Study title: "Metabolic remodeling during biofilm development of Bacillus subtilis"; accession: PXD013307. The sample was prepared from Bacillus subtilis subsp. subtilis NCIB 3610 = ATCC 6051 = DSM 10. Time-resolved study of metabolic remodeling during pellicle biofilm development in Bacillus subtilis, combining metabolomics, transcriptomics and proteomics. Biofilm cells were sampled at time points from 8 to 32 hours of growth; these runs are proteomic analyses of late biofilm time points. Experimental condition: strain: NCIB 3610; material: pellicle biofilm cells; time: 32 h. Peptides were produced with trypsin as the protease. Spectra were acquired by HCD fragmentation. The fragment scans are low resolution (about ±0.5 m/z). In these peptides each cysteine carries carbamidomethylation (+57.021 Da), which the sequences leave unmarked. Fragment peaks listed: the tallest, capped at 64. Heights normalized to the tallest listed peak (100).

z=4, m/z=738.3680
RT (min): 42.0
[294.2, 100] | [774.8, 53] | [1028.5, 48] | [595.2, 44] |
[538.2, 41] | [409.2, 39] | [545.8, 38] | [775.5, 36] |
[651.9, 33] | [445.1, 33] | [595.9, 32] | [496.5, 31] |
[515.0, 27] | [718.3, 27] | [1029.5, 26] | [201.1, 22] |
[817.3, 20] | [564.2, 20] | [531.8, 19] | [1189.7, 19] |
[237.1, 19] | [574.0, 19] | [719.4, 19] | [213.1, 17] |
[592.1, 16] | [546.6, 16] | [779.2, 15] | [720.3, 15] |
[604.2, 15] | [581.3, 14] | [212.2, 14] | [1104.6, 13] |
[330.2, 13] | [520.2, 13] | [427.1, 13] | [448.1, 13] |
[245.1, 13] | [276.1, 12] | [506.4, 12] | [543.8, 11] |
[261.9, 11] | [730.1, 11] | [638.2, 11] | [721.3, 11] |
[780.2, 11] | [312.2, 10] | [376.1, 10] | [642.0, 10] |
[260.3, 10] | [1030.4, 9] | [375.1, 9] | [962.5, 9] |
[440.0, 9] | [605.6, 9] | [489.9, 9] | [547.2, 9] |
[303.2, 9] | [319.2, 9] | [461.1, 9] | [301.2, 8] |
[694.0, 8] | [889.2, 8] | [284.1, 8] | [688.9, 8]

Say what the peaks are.
213.1 = b2, 301.2 = y3-H2O, 319.2 = y3, 409.2 = y8 2+, 448.1 = y4, 496.5 = b8 2+, 515.0 = y10 2+, 545.8 = b9 2+, 547.2 = y5, 595.2 = b10 2+, 604.2 = y6, 651.9 = b11 2+, 718.3 = y7, 774.8 = b13 2+, 779.2 = b6, 817.3 = y8, 1028.5 = y10, 1029.5 = y10 isotope, 1189.7 = b10

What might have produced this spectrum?
IVEHYHPDVVIMDINM[Oxidation]PNVNGVEATK
Estimated confidence: fairly confident
Alternative assignments: IVEHYHPDVVIM[Oxidation]DINMPNVNGVEATK (doubtful)
The fragments leave the site open.

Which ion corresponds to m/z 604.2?
The m/z 604.2 peak is y6, meaning the last 6 residues (GVEATK), charge 1+.